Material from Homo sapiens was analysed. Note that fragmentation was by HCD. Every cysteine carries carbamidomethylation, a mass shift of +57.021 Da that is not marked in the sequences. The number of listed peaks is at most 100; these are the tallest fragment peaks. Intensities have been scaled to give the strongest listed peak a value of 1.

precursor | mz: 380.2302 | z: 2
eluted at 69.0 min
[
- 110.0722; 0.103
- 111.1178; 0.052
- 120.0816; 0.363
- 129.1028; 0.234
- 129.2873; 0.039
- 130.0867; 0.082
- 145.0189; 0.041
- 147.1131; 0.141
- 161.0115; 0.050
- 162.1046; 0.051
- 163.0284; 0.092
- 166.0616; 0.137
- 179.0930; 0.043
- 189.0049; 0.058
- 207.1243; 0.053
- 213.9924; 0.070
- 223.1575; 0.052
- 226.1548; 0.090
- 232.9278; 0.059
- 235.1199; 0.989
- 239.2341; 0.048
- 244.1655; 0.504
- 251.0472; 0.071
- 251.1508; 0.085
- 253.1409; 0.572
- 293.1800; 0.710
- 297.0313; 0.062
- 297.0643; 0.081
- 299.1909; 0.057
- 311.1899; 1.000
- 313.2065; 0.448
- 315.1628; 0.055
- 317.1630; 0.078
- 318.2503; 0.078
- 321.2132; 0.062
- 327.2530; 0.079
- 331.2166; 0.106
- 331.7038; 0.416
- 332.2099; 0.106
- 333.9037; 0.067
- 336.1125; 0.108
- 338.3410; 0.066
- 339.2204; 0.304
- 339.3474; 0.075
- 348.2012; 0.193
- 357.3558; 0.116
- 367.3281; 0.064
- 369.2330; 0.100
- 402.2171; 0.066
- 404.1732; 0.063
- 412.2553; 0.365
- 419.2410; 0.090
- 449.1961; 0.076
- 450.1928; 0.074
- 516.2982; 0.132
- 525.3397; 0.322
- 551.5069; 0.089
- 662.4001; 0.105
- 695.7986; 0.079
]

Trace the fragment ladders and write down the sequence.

The precursor appears at m/z 380.2302 with charge 2+; its neutral mass is 758.446 Da.

Beginning at water plus a proton (19.018), read the y ions from the C-terminus:
y1 147.1131: +128.0953 = K
y2 244.1655: +97.0524 = P
y4 412.2553: +168.0898 = a mass that would fit A + P
y5 525.3397: +113.0844 = L/I
y6 662.4001: +137.0604 = H
From: last y ion; to: whole peptide (MH+); difference: 97.05 = P

b ladder (N-terminus first), start = proton (1.007):
b2 235.1199: +234.1126 = a mass that would fit A + Y, or F + S, or H + P
b3 348.2012: +113.0813 = L/I
b5 516.2982: +168.0970 = a mass that would fit A + P
Step from the last b ion to MH+ less water: 225.14 = a mass that would fit K + P

Together the steps give PHL<gap 168.0970>PK, with each open stretch written as its mass. L stands for leucine or isoleucine, which have the same mass.

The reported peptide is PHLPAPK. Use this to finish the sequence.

168.0970 Da is PA, whose residues add up to 168.090.
Peptide mass: 758.444 Da (calculated).

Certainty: fairly high, 95%
Fragment matches:
110.0722	imm. H
129.1028	y1-H2O
130.0867	y1-NH3
147.1131	y1
207.1243	a2
226.1548	y2-H2O
235.1199	b2
244.1655	y2
331.7038	y6(2+)
348.2012	b3
412.2553	y4
419.2410	int HLPA
516.2982	b5
525.3397	y5
662.4001	y6